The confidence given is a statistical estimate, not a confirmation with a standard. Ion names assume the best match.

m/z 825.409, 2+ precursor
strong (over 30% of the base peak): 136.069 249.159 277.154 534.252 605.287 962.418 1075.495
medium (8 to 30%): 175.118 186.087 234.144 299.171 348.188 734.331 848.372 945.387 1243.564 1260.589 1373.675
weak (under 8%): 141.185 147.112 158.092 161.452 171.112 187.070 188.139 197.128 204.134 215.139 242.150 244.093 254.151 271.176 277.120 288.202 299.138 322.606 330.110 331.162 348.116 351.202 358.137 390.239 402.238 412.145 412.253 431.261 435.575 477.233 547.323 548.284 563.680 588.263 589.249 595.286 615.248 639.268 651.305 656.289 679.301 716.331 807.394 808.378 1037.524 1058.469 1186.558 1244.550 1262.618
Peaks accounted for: 147.11 y1 +K, 234.14 y2 +S, 348.19 y3 +N, 477.23 y4 +E, 534.25 y5 +G, 605.29 y6 +A, 734.33 y7 +E, 848.37 y8 +N, 962.42 y9 +N, 1075.50 y10 +L, 1260.59 y12 +GQ, 1373.68 y13 +L, 277.15 b2 +IY, 390.24 b3 +L, 331.16 y3-NH3, 588.26 y6-NH3, 945.39 y9-NH3, 1058.47 y10-NH3, 1243.56 y12-NH3, 249.16 a2, 158.09 GQ-CO internal, 171.11 LG internal, 186.09 GQ internal, 187.07 GE internal, 242.15 QL internal, 244.09 NE internal, 299.17 LGQ internal, 358.14 NNE internal, 412.25 LGQL internal
Top hit: IYLGQLNNEAGENSK
Confidence: confident, 99%
Lower-ranked matches: none
Modified residues: none; Share of listed intensity explained: 70%; Bond coverage: 12 of 14; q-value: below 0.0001; Protein match: alkaline phosphatase (g.32916, A0A1B6H2P8); Location: 99-113

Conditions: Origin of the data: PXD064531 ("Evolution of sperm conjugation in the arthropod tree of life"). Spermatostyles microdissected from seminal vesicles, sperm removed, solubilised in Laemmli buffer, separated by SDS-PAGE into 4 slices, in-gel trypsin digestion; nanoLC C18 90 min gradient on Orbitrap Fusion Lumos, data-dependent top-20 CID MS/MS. Recorded for this sample: organism: Cuerna striata; material: spermatostyles (pooled from several males); extract: SDS-PAGE gel slice, in-gel tryptic digest; fraction: gel slice 2. Proteolysis was carried out with trypsin. The spectra were recorded on Orbitrap Fusion Lumos.